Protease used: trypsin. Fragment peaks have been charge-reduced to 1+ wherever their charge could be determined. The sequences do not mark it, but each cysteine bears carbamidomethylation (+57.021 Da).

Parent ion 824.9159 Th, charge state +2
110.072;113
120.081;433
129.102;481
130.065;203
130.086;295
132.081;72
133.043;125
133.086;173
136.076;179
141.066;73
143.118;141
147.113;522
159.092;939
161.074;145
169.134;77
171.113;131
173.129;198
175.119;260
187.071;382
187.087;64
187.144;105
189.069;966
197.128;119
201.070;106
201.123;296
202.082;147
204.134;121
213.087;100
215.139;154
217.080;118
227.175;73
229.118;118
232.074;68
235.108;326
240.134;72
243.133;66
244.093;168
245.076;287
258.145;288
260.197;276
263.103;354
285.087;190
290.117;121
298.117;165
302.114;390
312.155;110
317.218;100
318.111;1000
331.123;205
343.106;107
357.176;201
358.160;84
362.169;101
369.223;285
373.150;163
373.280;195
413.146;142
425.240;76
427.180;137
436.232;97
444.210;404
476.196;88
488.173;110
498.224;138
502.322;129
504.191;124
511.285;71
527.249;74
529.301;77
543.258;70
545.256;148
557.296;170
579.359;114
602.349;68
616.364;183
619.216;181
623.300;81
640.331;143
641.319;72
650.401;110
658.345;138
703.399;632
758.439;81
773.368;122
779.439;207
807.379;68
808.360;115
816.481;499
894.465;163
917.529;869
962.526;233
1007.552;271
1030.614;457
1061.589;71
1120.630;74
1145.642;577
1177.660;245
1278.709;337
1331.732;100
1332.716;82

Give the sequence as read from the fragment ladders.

The precursor at m/z 824.9159, charge 2+, has a neutral mass of 1647.817 Da.

y ions: C-terminus first, starting mass water plus a proton (19.018):
y1 147.113: +128.095 = K
y2 260.197: +113.084 = L/I
y3 373.280: +113.083 = L/I
y4 502.322: +129.042 = E
y5 616.364: +114.042 = N
y6 703.399: +87.035 = S
y7 816.481: +113.082 = L/I
y8 917.529: +101.048 = T
y9 1030.614: +113.085 = L/I
y10 1145.642: +115.028 = D
The gap from the last y ion to the whole peptide (MH+) is 503.18, which corresponds to an open gap

The b ladder begins at 1.007 (a proton) and is read from the N-terminus:
b2 189.069: +188.062 = maybe G + M, or S + T; order not shown
b3 318.111: +129.042 = E
b4 504.191: +186.080 = W
b5 619.216: +115.025 = D

Partial sequence: <188.062>EWDLTLSNELLK. Leu and Ile weigh the same, so both are written L.

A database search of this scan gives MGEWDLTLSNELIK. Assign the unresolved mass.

188.062 Da is MG, whose residues add up to 188.062.
The whole peptide comes to 1647.818 Da, against 1647.817 measured.

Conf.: very strong, 99%
Peak identities: y1-H2O at 129.102, y1-NH3 at 130.086, y1 at 147.113, Imm-W at 159.092, a2 at 161.074, b2 at 189.069, y2 at 260.197, a3 at 290.117, b3 at 318.111, internal SNE at 331.123, internal NEL at 357.176, internal GEW at 373.150, y3 at 373.280, internal LSNE at 444.210, a4 at 476.196, y4 at 502.322, b4 at 504.191, y5 at 616.364, b5 at 619.216, y6 at 703.399, y7 at 816.481, y8 at 917.529, y9 at 1030.614, y10 at 1145.642